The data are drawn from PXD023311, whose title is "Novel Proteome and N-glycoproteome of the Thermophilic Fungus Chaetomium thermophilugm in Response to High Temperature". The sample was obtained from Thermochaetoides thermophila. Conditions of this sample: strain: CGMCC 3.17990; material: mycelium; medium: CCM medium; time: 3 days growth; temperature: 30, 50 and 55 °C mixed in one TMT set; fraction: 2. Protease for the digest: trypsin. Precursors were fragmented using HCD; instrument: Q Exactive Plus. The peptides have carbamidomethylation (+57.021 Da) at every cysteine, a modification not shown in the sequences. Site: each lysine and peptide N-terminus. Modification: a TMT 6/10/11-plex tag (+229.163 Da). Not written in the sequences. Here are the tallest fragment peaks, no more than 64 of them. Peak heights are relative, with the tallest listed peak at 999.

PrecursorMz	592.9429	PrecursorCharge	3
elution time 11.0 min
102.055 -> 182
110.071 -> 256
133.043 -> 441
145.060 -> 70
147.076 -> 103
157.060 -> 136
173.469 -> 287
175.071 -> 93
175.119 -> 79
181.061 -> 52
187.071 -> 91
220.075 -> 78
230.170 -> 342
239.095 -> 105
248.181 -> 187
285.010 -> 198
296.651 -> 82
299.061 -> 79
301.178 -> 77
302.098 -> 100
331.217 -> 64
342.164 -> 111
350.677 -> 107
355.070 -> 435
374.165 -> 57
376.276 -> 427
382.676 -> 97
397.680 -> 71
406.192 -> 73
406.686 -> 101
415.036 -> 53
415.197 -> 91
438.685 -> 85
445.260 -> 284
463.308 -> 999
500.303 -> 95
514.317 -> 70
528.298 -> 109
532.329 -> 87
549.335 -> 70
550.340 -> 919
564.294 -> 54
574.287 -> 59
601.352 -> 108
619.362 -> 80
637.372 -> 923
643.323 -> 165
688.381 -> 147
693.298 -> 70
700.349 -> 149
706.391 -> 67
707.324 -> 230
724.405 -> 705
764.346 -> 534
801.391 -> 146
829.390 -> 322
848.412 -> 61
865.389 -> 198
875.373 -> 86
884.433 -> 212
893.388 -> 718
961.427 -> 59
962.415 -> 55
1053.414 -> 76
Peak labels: 102.055 = imm(E) | 133.043 = imm(C(cam)) | 147.076 = int(SS-CO) | 157.060 = int(SS-H2O) | 175.071 = int(SS) | 187.071 = int(GE) | 230.170 = intact tag | 302.098 = int(N(deam)GE) | 331.217 = b1 | 376.276 = y1 | 445.260 = b2 | 463.308 = y2 | 528.298 = b3-CH4SO | 532.329 = y3-H2O | 550.340 = y3 | 574.287 = b3-H2O | 619.362 = y4-H2O | 637.372 = y4 | 643.323 = b4-CH4SO | 700.349 = b5-CH4SO | 706.391 = y5-H2O | 707.324 = b4 | 724.405 = y5 | 764.346 = b5 | 829.390 = b6-CH4SO | 865.389 = a6 | 875.373 = b6-H2O | 884.433 = y6 | 893.388 = b6 | 1053.414 = b7
Leading candidate: TNM(ox)N(deam)GECSSSSK
Chance of being right: 0.99
Mods: oxidation on M3 and deamidation on N4
Theoretical neutral mass: 1775.8072 Da
Precursor error: -0.2 ppm
Explained intensity: 70%
Protein match: Lysine decarboxylase-like protein (CTHT_0028220, G0S7I1)
Stretches of unproven order: M3-N4